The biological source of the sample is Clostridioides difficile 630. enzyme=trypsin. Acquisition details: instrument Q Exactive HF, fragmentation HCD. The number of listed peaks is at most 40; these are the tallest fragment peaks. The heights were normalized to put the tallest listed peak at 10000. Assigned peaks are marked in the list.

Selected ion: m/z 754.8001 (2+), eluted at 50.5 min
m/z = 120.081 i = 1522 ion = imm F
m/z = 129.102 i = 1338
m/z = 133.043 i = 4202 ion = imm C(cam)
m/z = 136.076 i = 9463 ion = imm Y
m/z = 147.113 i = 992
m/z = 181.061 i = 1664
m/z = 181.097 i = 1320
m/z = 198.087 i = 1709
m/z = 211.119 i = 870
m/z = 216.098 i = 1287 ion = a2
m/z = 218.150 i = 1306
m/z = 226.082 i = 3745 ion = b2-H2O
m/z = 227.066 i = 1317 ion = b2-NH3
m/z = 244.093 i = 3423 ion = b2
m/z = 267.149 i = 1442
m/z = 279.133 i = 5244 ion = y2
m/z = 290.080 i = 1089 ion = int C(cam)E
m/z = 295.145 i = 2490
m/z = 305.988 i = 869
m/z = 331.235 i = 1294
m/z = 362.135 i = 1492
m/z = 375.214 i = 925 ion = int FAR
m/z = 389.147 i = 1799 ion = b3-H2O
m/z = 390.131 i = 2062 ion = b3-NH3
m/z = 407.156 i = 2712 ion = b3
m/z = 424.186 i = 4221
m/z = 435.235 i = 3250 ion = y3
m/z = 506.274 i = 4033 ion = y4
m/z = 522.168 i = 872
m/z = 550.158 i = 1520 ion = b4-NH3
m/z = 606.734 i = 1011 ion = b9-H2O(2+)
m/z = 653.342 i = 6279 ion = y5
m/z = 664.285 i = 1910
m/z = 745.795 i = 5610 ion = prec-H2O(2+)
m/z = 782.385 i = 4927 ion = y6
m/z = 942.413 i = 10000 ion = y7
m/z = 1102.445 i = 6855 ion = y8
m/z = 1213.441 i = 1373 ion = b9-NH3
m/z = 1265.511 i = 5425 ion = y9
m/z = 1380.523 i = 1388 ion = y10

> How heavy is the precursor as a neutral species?
Using (m/z − 1.00728) × 2, the mass is 1507.586 Da.

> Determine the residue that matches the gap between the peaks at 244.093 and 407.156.
The residue mass of tyrosine (Y) is 163.063, which matches the gap of 163.063.

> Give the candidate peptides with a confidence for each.
QDYC(cam)C(cam)EFARPY
Certainty: secure